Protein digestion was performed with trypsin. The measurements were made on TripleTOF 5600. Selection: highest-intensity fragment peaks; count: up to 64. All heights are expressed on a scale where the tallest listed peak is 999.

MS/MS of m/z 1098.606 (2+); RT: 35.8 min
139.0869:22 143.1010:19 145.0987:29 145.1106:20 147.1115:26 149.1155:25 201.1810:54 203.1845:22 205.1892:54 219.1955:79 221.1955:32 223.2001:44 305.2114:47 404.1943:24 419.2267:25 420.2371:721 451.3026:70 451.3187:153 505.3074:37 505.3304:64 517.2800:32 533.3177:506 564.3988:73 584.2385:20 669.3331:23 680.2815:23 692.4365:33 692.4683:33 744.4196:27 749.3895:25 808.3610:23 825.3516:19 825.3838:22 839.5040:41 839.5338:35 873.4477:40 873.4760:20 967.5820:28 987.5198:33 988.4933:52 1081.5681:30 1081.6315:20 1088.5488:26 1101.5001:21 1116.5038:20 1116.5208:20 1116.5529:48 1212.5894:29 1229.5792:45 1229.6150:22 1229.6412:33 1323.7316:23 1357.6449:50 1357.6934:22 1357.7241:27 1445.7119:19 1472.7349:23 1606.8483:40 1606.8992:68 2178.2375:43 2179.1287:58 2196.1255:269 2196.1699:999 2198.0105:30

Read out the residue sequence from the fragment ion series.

The precursor ion at m/z 1098.606 carries charge 2+, so its neutral mass is 2195.197 Da.

y series, C-terminal end first, starting from the mass of water plus a proton (19.018):
y1 451.3187: +432.3009 = K(+304.21)
y2 564.3988: +113.0801 = L/I
y3 692.4683: +128.0695 = Q
y4 839.5338: +147.0655 = F
y5 967.5820: +128.0482 = Q
What is left from the last y ion to MH+: 1228.62 = an unread stretch

b ladder, read from the N-terminal end, beginning with a proton (1.007):
b1 420.2371: +419.2298 = D with the terminal +304.21
b2 533.3177: +113.0806 = L/I
b4 744.4196: +211.1019 = tentatively N + P, order unknown
b5 873.4760: +129.0564 = E
b6 987.5198: +114.0438 = N
b7 1116.5529: +129.0331 = E
b8 1229.6412: +113.0883 = L/I
b9 1357.6934: +128.0522 = Q

Sequence with mass gaps: [iTRAQ8plex]-DL{211.1019}ENELQFQLK[iTRAQ8plex]. Leu and Ile weigh the same, so both are written L.

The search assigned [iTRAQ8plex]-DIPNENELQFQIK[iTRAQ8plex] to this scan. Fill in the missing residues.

- PN: calculated 211.096, observed 211.1019
Peptide mass: 2195.205 Da (calculated).

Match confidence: 99%
Ions assigned: b1 420.2371, b2 533.3177, y1 451.3187, y2 564.3988, a2 505.3304, b7 1116.5529, tag ion 305.2114, y4 839.5338, b8 1229.6412, y3 692.4683, b6 987.5198, int(LQFQ) 517.2800, b8-NH3 1212.5894, y5 967.5820, b4 744.4196, a7 1088.5488, int(QFQ) 404.1943, y8 1323.7316, b9 1357.6934, b5 873.4760